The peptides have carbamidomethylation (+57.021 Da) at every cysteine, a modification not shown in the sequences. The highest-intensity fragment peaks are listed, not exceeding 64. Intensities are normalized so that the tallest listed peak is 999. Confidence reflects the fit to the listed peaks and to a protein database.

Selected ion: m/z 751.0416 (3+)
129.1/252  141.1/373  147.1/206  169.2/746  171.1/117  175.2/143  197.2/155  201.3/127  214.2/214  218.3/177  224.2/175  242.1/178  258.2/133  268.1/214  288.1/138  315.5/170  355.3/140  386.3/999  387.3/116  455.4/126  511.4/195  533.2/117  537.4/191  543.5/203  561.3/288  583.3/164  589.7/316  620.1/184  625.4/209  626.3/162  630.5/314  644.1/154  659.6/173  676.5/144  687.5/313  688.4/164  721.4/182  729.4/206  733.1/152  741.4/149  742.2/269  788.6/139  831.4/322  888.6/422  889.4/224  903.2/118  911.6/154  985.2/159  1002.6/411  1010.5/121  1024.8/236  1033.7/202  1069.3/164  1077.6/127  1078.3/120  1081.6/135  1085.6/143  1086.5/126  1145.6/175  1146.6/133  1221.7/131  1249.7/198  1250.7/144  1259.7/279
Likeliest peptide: PAVLRPAGEDDGANGGSGPFPAAK
Reliability: 99%
Theoretical neutral mass: 2250.1029 Da
Share of listed intensity explained: 48%
Source protein: Beta sliding clamp (dnaN, A0QND6)
Position in protein: 360-383
Protein's organism: Mycolicibacterium smegmatis
Measured neutral mass: 2250.103 Da
Residues the ladder does not order: L4-D11, G16-S17, P19-F20, P21-A22
Ion assignments: 386.3 -> y4, 169.2 -> b2, 888.6 -> y10, 1002.6 -> y11, 141.1 -> a2, 831.4 -> y9, 589.7 -> b12^2, 630.5 -> y6, 687.5 -> y7, 561.3 -> b11^2, 129.1 -> y1-H2O, 889.4 -> y10 M+1, 268.1 -> b3, 625.4 -> b13^2, 147.1 -> y1, 1249.7 -> b13, 537.4 -> b5 or y12^2, 218.3 -> y2, 1250.7 -> b13 M+1, 1077.6 -> y23^2, 387.3 -> y4 M+1

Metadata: The origin of the sample is Mycolicibacterium smegmatis. Whole-cell proteomics of Mycobacterium smegmatis wild type and a nagA deletion mutant grown in 7H9 medium to mid-exponential phase. The study asks how loss of the GlcNAc-6-P deacetylase NagA changes cell wall related protein abundance. Peptides were generated by digestion with trypsin. The spectra were recorded on Orbitrap Fusion. Fragment tolerance: 0.5 m/z.